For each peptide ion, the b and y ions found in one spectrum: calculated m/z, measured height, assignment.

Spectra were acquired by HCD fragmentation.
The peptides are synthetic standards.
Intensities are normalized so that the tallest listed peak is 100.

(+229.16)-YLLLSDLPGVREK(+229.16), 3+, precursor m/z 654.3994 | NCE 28
{1047.63, 1} b7+
{934.54, 24} b6+
{784.98, 3} y12++
{732.49, 1} b4+
{728.94, 3} b11++
{728.44, 3} y11++
{671.90, 3} y10++
{619.40, 3} b3+
{615.36, 2} y9++
{514.33, 100} y7++
{506.32, 2} b2+
{505.32, 2} y2+
{457.78, 3} y6++
{393.23, 2} b1+
{376.28, 1} y1+

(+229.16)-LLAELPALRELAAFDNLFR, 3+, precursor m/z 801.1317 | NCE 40
{1195.61, 23} y10+
{1114.14, 6} b18++
{1066.57, 23} y9+
{1050.68, 4} b8+
{1040.60, 3} b17++
{1030.07, 23} y18++
{984.06, 30} b16++
{973.53, 14} y17++
{953.48, 28} y8+
{938.01, 4} y16++
{937.59, 18} b7+
{927.04, 48} b15++
{882.45, 20} y7+
{873.49, 31} y15++
{869.53, 7} b14++
{866.55, 4} b6+
{816.95, 12} y14++
{811.41, 12} y6+
{795.99, 19} b13++
{769.50, 66} b5+
{760.47, 15} b12++
{732.90, 2} y12++
{724.96, 6} b11++
{676.36, 2} y11++
{668.41, 6} b10++
{664.34, 7} y5+
{656.42, 91} b4+
{603.89, 9} b9++
{549.31, 100} y4+
{527.38, 30} b3+
{456.34, 32} b2+
{435.27, 6} y3+
{343.25, 52} b1+
{322.19, 9} y2+
{175.12, 58} y1+

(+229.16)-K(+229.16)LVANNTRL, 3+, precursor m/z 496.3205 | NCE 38
{900.53, 23} y8+
{870.62, 2} b4+
{799.58, 3} b3+
{787.44, 33} y7+
{688.37, 50} y6+
{617.34, 17} y5+
{600.38, 43} b7++
{587.43, 4} b1+
{549.86, 77} b6++
{503.29, 8} y4+
{492.83, 100} b5++
{435.81, 49} b4++
{400.29, 97} b3++
{389.25, 10} y3+
{350.76, 93} b2++
{294.22, 63} b1++
{288.20, 7} y2+
{132.10, 11} y1+

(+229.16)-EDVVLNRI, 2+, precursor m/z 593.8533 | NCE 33
{899.50, 13} b6+
{828.49, 16} y7+
{785.46, 32} b5+
{713.47, 54} y6+
{672.38, 68} b4+
{614.40, 15} y5+
{573.31, 35} b3+
{528.31, 78} b7++
{515.33, 10} y4+
{474.24, 100} b2+
{402.25, 9} y3+
{359.21, 24} b1+
{288.20, 5} y2+
{132.10, 4} y1+

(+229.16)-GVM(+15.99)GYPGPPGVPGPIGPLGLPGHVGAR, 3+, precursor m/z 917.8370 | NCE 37
{1748.00, 1} y19+
{1494.85, 35} y16+
{1397.80, 6} y15+
{1340.78, 5} y14+
{1257.65, 13} b11+
{1243.73, 5} y13+
{1158.58, 9} b10+
{1130.64, 47} y12+
{1073.62, 39} y11+
{976.57, 5} y10+
{923.03, 3} y20++
{907.45, 50} b7+
{863.48, 26} y9+
{850.43, 3} b6+
{806.46, 8} y8+
{753.38, 100} b5+
{747.93, 21} y16++
{699.40, 4} y15++
{693.38, 80} y7+
{670.89, 10} y14++
{596.33, 4} y6+
{590.32, 30} b4+
{565.83, 8} y12++
{539.30, 5} y5+
{537.31, 7} y11++
{533.30, 10} b3+
{432.25, 1} y9++
{402.25, 7} y4+
{386.26, 11} b2+
{347.19, 6} y7++
{303.18, 11} y3+
{287.19, 3} b1+
{270.16, 1} y5++
{246.16, 1} y2+
{175.12, 7} y1+

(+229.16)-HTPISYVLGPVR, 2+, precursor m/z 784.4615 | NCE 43
{1201.69, 18} y11+
{1100.65, 75} y10+
{1003.59, 7} y9+
{928.51, 13} b6+
{890.51, 15} y8+
{803.48, 10} y7+
{765.45, 13} b5+
{678.41, 8} b4+
{640.41, 9} y6+
{541.35, 16} y5+
{468.28, 45} b2+
{428.26, 26} y4+
{371.24, 16} y3+
{367.23, 100} b1+
{175.12, 77} y1+

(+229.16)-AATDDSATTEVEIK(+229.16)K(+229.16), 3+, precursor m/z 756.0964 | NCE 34
{1420.66, 6} b12+
{1304.82, 8} y7+
{1291.62, 8} b11+
{1203.77, 10} y6+
{1192.55, 23} b10+
{1074.73, 25} y5+
{1063.51, 8} b9+
{983.54, 40} y14++
{975.66, 53} y4+
{962.46, 17} b8+
{948.02, 28} y13++
{946.01, 38} b14++
{897.50, 17} y12++
{861.42, 42} b7+
{846.62, 37} y3+
{839.98, 71} y11++
{790.38, 39} b6+
{782.47, 97} y10++
{738.96, 21} y9++
{733.53, 54} y2+
{703.35, 100} b5+
{652.91, 32} y7++
{602.39, 19} y6++
{588.32, 79} b4+
{537.87, 91} y5++
{488.33, 60} y4++
{473.29, 22} b3+
{423.81, 82} y3++
{376.28, 92} y1+
{372.24, 47} b2+
{367.27, 20} y2++
{301.21, 66} b1+

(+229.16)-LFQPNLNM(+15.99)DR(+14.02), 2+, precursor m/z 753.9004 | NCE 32
{1318.67, 12} b9+
{1164.55, 20} y9+
{1056.60, 12} b7+
{1017.48, 9} y8+
{942.56, 14} b6+
{889.42, 32} y7+
{829.48, 14} b5+
{618.38, 100} b3+
{490.32, 51} b2+
{343.25, 65} b1+
{304.16, 8} y2+
{189.13, 74} y1+

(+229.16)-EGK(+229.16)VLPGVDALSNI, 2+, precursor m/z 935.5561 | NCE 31
{1537.94, 2} b11+
{1424.85, 2} b10+
{1353.81, 4} b9+
{1238.79, 4} b8+
{1139.72, 1} b7+
{998.55, 4} y10+
{985.64, 46} b5+
{885.47, 26} y9+
{872.56, 16} b4+
{870.01, 42} b13++
{812.99, 56} b12++
{773.49, 5} b3+
{769.47, 100} b11++
{712.93, 93} b10++
{677.41, 99} b9++
{619.90, 19} b8++
{570.36, 6} b7++
{517.30, 2} y5+
{446.26, 2} y4+
{359.21, 7} b1+
{333.18, 6} y3+
{246.14, 8} y2+

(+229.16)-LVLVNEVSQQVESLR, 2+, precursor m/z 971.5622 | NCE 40
{1599.87, 7} y14+
{1500.80, 12} y13+
{1387.72, 11} y12+
{1288.65, 14} y11+
{1211.72, 1} b9+
{1174.61, 6} y10+
{1083.66, 4} b8+
{1045.56, 12} y9+
{996.63, 8} b7+
{946.50, 10} y8+
{897.56, 23} b6+
{859.46, 4} y7+
{768.52, 16} b5+
{731.40, 5} y6+
{654.48, 24} b4+
{603.35, 5} y5+
{555.41, 52} b3+
{504.28, 6} y4+
{442.32, 79} b2+
{375.24, 23} y3+
{343.25, 100} b1+
{288.20, 7} y2+
{175.12, 32} y1+

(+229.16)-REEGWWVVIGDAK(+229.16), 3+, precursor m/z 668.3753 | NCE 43
{1172.60, 8} b7+
{1073.54, 22} b6+
{930.58, 4} y7+
{887.46, 29} b5+
{831.51, 14} y6+
{732.45, 33} y5+
{701.38, 12} b4+
{644.36, 10} b3+
{636.34, 8} b8++
{619.36, 78} y4+
{586.81, 34} b7++
{562.34, 15} y3+
{537.27, 82} b6++
{447.31, 100} y2+
{444.23, 32} b5++
{386.27, 7} b1+
{376.28, 56} y1+
{351.19, 11} b4++
{322.68, 8} b3++
{258.16, 9} b2++

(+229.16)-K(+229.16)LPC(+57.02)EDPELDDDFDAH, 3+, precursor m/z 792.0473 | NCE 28
{1427.76, 3} b8+
{1201.67, 11} b6+
{1173.47, 17} y10+
{1110.03, 30} b15++
{1074.51, 36} b14++
{1017.00, 5} b13++
{947.37, 8} y8+
{943.47, 28} b12++
{885.95, 14} b11++
{834.29, 3} y7+
{828.44, 18} b10++
{770.93, 10} b9++
{719.26, 5} y6+
{714.38, 26} b8++
{700.51, 7} b2+
{649.86, 2} b7++
{604.24, 5} y5+
{601.34, 100} b6++
{587.43, 7} b1+
{587.24, 2} y10++
{543.82, 9} b5++
{489.21, 9} y4+
{479.30, 3} b4++
{350.76, 7} b2++
{342.14, 8} y3+
{294.22, 3} b1++
{227.11, 24} y2+
{156.08, 58} y1+